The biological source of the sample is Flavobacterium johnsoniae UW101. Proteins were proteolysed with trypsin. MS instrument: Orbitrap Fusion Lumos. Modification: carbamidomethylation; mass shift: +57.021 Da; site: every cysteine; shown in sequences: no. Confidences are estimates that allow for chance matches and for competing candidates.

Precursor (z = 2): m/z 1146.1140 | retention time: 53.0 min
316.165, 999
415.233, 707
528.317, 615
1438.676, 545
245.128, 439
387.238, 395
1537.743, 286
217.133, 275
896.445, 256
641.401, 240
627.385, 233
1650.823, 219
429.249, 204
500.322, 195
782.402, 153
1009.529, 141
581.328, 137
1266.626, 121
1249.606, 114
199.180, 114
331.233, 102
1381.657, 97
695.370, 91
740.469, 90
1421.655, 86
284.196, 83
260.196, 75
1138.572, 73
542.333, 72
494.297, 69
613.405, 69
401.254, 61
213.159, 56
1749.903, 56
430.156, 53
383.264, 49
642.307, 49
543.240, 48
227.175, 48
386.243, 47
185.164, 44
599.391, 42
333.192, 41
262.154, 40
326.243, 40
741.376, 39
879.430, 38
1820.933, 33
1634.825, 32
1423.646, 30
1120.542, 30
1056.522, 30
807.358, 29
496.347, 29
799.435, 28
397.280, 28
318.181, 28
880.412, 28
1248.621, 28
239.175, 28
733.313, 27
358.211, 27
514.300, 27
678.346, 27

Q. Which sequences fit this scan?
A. LIPFAVLVGDQEINSNSYALK (prob. 0.99)

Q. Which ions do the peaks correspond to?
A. 199.180 [a2] | 227.175 [b2] | 260.196 [y2] | 284.196 [internal AVL] | 316.165 [internal PFA] | 318.181 [internal FAV] | 331.233 [y3] | 358.211 [internal IPF] | 383.264 [internal AVLV] | 415.233 [internal PFAV] | 429.249 [internal IPFA] | 430.156 [internal GDQE] | 494.297 [y4] | 528.317 [internal PFAVL] | 542.333 [b5] | 581.328 [y5] | 613.405 [a6] | 627.385 [internal PFAVLV] | 641.401 [b6] | 678.346 [y6-NH3] | 695.370 [y6] | 782.402 [y7] | 896.445 [y8] | 1009.529 [y9] | 1138.572 [y10] | 1248.621 [y11-H2O] | 1249.606 [y11-NH3] | 1266.626 [y11] | 1381.657 [y12] | 1421.655 [y13-NH3] | 1438.676 [y13] | 1537.743 [y14] | 1650.823 [y15] | 1749.903 [y16] | 1820.933 [y17]

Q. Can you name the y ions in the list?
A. y2, y3, y4, y5, y6, y7, y8, y9, y10, y11, y12, y13, y14, y15, y16 and y17.